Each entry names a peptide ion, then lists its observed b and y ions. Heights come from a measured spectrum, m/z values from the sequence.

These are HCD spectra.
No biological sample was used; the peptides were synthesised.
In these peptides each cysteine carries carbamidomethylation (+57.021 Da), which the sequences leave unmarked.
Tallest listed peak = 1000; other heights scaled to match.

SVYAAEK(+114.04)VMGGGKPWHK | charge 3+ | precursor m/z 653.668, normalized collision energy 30
m/z 147.113 I 90 "y1";
m/z 187.108 I 390 "b2";
m/z 284.172 I 100 "y2";
m/z 350.171 I 190 "b3";
m/z 421.208 I 80 "b4";
m/z 470.251 I 50 "y3";
m/z 499.255 I 70 "y9^2+";
m/z 548.790 I 40 "y10^2+";
m/z 567.304 I 330 "y4";
m/z 669.859 I 230 "y11^2+";
m/z 696.851 I 30 "b13^2+";
m/z 734.380 I 200 "y12^2+";
m/z 769.898 I 720 "y13^2+";
m/z 805.417 I 670 "y14^2+";
m/z 809.442 I 100 "y7";
m/z 866.463 I 350 "y8";
m/z 886.949 I 1000 "y15^2+";
m/z 997.504 I 370 "y9";
m/z 1096.572 I 180 "y10"

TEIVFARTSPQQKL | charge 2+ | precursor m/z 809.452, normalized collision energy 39
m/z 231.098 I 1000 "b2";
m/z 260.197 I 150 "y2";
m/z 344.182 I 280 "b3";
m/z 388.255 I 10 "y3";
m/z 443.250 I 50 "b4";
m/z 590.318 I 20 "b5";
m/z 613.367 I 60 "y5";
m/z 700.399 I 10 "y6";
m/z 801.446 I 20 "y7";
m/z 817.457 I 40 "b7";
m/z 957.548 I 30 "y8";
m/z 1005.536 I 80 "b9";
m/z 1028.585 I 80 "y9";
m/z 1175.653 I 190 "y10";
m/z 1230.648 I 100 "b11";
m/z 1274.722 I 160 "y11";
m/z 1358.706 I 50 "b12";
m/z 1387.806 I 70 "y12"

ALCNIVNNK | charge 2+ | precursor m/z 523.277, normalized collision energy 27
m/z 147.113 I 70 "y1";
m/z 185.128 I 480 "b2";
m/z 261.156 I 170 "y2";
m/z 345.159 I 240 "b3";
m/z 375.199 I 480 "y3";
m/z 431.216 I 1000 "y7^2+";
m/z 459.202 I 110 "b4";
m/z 474.267 I 690 "y4";
m/z 487.758 I 200 "y8^2+";
m/z 572.286 I 120 "b5";
m/z 671.354 I 30 "b6";
m/z 701.394 I 470 "y6";
m/z 861.425 I 780 "y7"

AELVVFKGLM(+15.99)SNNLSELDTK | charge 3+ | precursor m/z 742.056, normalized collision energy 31
m/z 147.113 I 80 "y1";
m/z 201.087 I 1000 "b2";
m/z 248.160 I 430 "y2";
m/z 314.171 I 650 "b3";
m/z 363.187 I 150 "y3";
m/z 413.239 I 170 "b4";
m/z 476.271 I 130 "y4";
m/z 512.308 I 40 "b5";
m/z 605.314 I 70 "y5";
m/z 692.346 I 340 "y6";
m/z 783.396 I 190 "y14^2+";
m/z 805.430 I 120 "y7";
m/z 844.493 I 20 "b8";
m/z 856.930 I 250 "y15^2+";
m/z 906.464 I 340 "y16^2+";
m/z 919.473 I 90 "y8";
m/z 955.998 I 170 "y17^2+";
m/z 1012.540 I 130 "y18^2+";
m/z 1033.516 I 40 "y9";
m/z 1120.548 I 120 "y10";
m/z 1267.583 I 50 "y11";
m/z 1380.667 I 30 "y12";
m/z 1437.689 I 110 "y13";
m/z 1565.784 I 30 "y14"

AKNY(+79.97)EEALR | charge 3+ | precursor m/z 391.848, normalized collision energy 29
m/z 175.119 I 610 "y1";
m/z 180.124 I 10 "y3^2+";
m/z 200.139 I 320 "b2";
m/z 279.110 I 140 "b4^2+";
m/z 288.203 I 480 "y2";
m/z 314.182 I 360 "b3";
m/z 343.631 I 20 "b5^2+";
m/z 359.240 I 1000 "y3";
m/z 488.283 I 890 "y4";
m/z 551.750 I 50 "y8^2+";
m/z 557.212 I 510 "b4";
m/z 617.325 I 200 "y5";
m/z 686.255 I 160 "b5";
m/z 815.297 I 40 "b6"